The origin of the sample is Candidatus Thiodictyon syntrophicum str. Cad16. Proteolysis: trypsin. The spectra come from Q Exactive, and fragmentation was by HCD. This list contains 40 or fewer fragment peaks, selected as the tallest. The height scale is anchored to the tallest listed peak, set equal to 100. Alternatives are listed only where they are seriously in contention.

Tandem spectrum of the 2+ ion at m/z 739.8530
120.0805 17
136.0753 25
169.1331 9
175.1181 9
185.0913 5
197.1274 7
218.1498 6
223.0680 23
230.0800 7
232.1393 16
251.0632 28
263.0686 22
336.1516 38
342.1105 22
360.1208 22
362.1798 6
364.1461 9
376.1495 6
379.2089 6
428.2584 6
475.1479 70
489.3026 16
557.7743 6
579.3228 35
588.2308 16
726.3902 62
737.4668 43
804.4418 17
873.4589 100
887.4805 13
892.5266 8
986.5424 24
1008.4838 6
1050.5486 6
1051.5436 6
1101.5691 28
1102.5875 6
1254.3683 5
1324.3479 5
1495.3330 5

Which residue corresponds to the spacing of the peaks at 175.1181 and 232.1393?
With a residue mass of 57.0215, glycine (G) matches the gap of 57.0212.

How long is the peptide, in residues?
A total of 12 residues.

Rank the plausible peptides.
1. ETM[Oxidation]DLFFSLFGR, confident, 99%

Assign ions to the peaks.
175.1181 is y1, 232.1393 is y2, 379.2089 is y3, 579.3228 is y5, 726.3902 is y6, 873.4589 is y7, 986.5424 is y8, 1101.5691 is y9, 362.1798 is y3-NH3, 360.1208 is b3-H2O, 475.1479 is b4-H2O, 588.2308 is b5-H2O, 263.0686 is M[Oxidation]D internal, 376.1495 is M[Oxidation]DL internal, 120.0805 is imm. F

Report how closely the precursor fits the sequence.
+0.2 ppm, based on a calculated m/z of 739.8529.

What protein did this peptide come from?
Glucokinase (glk, A0A2K8UA39), residues 246 to 257.